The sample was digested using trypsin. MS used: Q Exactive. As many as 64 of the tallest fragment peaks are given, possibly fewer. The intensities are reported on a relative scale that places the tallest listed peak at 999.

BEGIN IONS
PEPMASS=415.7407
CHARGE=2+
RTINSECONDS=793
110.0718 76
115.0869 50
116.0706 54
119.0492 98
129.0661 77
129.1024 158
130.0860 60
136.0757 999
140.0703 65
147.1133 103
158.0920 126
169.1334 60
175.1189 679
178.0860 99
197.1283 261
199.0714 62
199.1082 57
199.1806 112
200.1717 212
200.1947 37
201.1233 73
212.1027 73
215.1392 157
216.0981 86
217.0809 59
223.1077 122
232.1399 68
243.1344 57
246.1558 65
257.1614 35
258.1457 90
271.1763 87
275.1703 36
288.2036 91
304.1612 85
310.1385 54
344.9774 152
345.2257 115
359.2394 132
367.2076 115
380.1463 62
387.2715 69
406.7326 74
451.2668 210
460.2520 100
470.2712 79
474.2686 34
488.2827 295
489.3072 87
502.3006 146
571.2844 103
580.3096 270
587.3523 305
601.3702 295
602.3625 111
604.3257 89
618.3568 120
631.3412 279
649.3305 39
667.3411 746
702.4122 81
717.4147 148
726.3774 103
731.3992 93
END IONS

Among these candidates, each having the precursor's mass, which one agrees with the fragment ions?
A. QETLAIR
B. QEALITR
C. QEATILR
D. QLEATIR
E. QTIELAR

QTIELAR, candidate E. Matches among the b and y ions: 4 for A, 2 for B, 3 for C, 3 for D and 6 for E.

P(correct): 0.99
Fragment annotation:
y1	175.1189
y5	601.3702
y4	488.2827
y3	359.2394
y1-NH3	158.0920
y6	702.4122
y4-H2O	470.2712
prec-H2O++	406.7326
b2-H2O	212.1027
y2	246.1558